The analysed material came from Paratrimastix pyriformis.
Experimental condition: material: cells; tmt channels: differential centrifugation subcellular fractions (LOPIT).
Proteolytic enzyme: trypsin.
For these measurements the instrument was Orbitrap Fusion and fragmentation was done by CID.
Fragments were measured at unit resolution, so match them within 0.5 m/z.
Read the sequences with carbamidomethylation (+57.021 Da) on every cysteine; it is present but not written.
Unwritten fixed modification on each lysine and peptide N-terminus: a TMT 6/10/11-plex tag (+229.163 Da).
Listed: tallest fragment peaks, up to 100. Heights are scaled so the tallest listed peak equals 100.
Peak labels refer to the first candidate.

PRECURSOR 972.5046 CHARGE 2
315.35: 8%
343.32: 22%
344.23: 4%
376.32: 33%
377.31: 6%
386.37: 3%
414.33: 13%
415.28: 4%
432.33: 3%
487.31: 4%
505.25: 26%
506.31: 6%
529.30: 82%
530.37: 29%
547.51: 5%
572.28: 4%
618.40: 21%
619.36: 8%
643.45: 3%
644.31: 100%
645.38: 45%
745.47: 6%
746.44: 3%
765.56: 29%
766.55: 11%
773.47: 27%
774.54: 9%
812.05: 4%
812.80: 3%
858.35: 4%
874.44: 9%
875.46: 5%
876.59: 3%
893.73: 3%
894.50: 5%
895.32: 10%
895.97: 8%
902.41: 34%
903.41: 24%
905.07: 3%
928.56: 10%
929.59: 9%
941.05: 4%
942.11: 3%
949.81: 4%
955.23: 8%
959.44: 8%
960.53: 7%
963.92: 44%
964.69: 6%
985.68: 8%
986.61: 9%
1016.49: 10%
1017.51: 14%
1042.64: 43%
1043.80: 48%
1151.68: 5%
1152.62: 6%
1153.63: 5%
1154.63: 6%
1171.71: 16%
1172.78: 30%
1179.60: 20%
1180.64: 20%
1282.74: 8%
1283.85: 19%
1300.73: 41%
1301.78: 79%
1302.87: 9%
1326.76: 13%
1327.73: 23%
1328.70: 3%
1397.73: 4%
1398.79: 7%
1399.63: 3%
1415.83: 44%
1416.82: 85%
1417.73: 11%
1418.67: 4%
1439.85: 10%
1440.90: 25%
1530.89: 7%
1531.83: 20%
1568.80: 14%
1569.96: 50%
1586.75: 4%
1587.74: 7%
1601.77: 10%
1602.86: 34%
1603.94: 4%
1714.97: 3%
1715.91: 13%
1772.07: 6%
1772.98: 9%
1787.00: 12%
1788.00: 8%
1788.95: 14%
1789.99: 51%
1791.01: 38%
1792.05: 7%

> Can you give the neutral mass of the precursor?
1942.995 Da, the result of (m/z minus 1.00728) times 2.

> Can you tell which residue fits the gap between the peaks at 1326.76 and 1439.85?
Here the gap is 113.09, a match for leucine or isoleucine (L/I) with its residue mass of 113.08.

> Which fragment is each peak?
644.31 b4, 529.30 b3, 645.38 b4 M+1, 1415.83 y10, 963.92 prec-H2O 2+, 1042.64 y7, 1300.73 y9, 902.41 b6, 376.32 y1, 530.37 b3 M+1, 765.56 y4, 773.47 b5, 505.25 y2, 903.41 b6 M+1, 343.32 b1, 618.40 y3, 1179.60 b9, 1171.71 y8, 1568.80 b12, 414.33 b2, 1326.76 b10, 766.55 y4 M+1, 928.56 y5, 1601.77 y12, 1439.85 b11, 1016.49 b8, 774.54 b5 M+1, 315.35 a1, 1282.74 y9-H2O, 985.68 y6, 959.44 b7, 619.36 y3 M+1, 1398.79 y10-NH3, 1530.89 y11, 506.31 y2 M+1, 1154.63 y8-NH3, 745.47 a5, 377.31 y1 M+1, 1151.68 a9, 1397.73 y10-H2O, 415.28 b2 M+1, 487.31 y2-H2O, 386.37 a2, 1399.63 y10-NH3 M+1

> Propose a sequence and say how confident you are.
LADDEEGGYFLEK 0.99

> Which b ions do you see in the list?
b1, b2, b3, b4, b5, b6, b7, b8, b9, b10, b11 and b12.